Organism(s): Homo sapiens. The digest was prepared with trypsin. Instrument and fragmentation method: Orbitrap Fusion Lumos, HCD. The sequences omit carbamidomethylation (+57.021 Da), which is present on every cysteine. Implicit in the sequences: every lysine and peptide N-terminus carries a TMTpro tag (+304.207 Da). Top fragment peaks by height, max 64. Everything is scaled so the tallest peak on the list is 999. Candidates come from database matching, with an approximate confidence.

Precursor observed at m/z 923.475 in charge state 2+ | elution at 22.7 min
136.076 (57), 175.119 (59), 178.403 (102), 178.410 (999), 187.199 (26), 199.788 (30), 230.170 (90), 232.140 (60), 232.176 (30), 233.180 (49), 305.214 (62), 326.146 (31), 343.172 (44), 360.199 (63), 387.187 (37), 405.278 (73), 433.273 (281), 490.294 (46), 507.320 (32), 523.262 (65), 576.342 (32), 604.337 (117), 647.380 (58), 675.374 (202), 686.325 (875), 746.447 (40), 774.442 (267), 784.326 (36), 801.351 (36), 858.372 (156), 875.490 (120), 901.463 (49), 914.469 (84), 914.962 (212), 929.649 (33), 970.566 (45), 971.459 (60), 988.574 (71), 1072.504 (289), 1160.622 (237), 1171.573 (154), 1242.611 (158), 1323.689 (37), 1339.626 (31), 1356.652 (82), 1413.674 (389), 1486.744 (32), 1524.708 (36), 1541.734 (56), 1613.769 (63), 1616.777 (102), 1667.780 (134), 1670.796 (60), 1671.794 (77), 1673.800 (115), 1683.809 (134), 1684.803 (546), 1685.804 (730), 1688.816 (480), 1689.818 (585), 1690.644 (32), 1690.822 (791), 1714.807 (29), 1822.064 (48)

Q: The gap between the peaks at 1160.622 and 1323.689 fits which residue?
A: The distance between the peaks is 163.067, which fits the residue mass of tyrosine (Y), 163.063.

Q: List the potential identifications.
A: QGNAVTLGDYYQGR
Posterior probability: 99%
Runners-up: n/a

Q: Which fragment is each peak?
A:
y5+: 686.325
y13+: 1413.674
y9+: 1072.504
b1+: 433.273
b5+: 774.442
b9+: 1160.622
p-NH3++: 914.962
b4+: 675.374
y11+: 1242.611
y7+: 858.372
y10+: 1171.573
b6+: 875.490
b3+: 604.337
p-H2O++: 914.469
y12+: 1356.652
a1+: 405.278
b7+: 988.574
y4+: 523.262
y3+: 360.199
whole tag: 305.214
y8+: 971.459
y2+: 232.140
y1+: 175.119
a4+: 647.380
imm Y: 136.076
b2+: 490.294
b7-H2O+: 970.566
y3-NH3+: 343.172
a5+: 746.447
b10+: 1323.689
TLGD internal: 387.187
y6+: 801.351
y6-NH3+: 784.326
b11+: 1486.744
a3+: 576.342
y12-NH3+: 1339.626

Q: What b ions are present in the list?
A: b1, b2, b3, b4, b5, b6, b7, b9, b10 and b11.

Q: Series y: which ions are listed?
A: y1, y2, y3, y4, y5, y6, y7, y8, y9, y10, y11, y12 and y13.

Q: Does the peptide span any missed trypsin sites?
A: No, none.